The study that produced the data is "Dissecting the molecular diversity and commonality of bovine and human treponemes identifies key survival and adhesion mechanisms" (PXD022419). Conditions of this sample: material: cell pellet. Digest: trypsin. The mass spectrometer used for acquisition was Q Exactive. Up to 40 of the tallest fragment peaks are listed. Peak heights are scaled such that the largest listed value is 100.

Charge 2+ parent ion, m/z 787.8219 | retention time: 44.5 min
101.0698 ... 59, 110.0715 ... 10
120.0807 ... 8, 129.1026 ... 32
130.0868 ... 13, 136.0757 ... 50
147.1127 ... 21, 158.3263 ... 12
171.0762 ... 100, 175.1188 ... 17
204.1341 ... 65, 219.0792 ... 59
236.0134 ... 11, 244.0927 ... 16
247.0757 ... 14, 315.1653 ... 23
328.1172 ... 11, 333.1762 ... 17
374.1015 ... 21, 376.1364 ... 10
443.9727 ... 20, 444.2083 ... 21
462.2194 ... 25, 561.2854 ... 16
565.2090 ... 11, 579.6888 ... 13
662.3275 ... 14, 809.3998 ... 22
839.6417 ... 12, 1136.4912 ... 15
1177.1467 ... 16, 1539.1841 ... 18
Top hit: DMQDM(ox)EFTVEEGK, 98%
Elemental formula: C64H99N15O27S2 | Calculated monoisotopic mass: 1573.6276 Da | Precursor mass error: +1.0 ppm | Explained intensity: 55% | Bond coverage: 8 of 12 | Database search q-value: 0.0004 | Neutral mass: 1573.629 Da | Residues the ladder does not order: D1-M2, Q3-E6
Fragment assignments: 204.1341 (y2) | 219.0792 (a2) | 101.0698 (immonium Q) | 129.1026 (y1-H2O) | 462.2194 (y4) | 315.1653 (y3-H2O) | 809.3998 (y7) | 147.1127 (y1) | 444.2083 (y4-H2O) | 333.1762 (y3) | 244.0927 (int. QD) | 561.2854 (y5) | 247.0757 (b2) | 662.3275 (y6) | 130.0868 (y1-NH3) | 120.0807 (immonium F)